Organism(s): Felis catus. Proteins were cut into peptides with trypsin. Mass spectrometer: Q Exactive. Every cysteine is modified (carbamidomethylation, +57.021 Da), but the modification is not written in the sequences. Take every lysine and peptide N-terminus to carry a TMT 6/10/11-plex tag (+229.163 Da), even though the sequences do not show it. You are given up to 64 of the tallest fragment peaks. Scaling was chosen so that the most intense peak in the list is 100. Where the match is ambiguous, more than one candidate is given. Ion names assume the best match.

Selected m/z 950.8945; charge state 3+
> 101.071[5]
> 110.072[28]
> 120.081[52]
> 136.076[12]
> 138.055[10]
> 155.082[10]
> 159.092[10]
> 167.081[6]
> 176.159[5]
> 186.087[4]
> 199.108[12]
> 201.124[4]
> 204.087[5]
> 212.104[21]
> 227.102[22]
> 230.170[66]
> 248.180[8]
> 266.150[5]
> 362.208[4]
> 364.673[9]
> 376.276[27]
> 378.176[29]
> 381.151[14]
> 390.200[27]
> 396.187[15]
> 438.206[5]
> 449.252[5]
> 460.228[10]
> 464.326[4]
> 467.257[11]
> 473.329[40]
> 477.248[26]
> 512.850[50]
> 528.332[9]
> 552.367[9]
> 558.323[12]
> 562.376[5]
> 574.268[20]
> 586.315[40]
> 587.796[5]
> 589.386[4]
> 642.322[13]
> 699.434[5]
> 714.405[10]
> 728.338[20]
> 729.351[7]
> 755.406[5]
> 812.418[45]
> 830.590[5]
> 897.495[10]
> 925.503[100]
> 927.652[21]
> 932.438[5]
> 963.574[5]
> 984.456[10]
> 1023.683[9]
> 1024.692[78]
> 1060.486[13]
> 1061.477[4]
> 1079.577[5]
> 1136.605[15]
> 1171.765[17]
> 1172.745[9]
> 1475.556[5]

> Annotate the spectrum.
120.081 imm. F; 155.082 internal-PG; 199.108 internal-PE-CO; 212.104 internal-PGG; 227.102 internal-PE; 230.170 whole tag; 362.208 a1; 376.276 y1; 390.200 b1; 396.187 internal-PGGPS; 464.326 y4 2+; 473.329 y2; 512.850 y5 2+; 552.367 internal-PPK; 558.323 a3; 586.315 b3; 812.418 b5; 830.590 y3; 925.503 b6; 927.652 y4; 963.574 y14 2+; 1024.692 y5; 1079.577 b8; 1136.605 b9; 1171.765 y6

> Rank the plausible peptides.
CPVPEIPGGPSVFIFPPKPK
Match probability: 0.99

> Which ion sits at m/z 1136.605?
m/z: 1136.605 | Ion: b9 | Description: the first 9 residues (CPVPEIPGG), charge 1+

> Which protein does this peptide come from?
Ig-like domain-containing protein (A0ABI7Y1N6), residues 165 to 184; the same sequence is also encoded elsewhere (other genes: 1).

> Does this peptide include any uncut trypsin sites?
No missed sites.

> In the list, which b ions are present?
b1, b3, b5, b6, b8 and b9.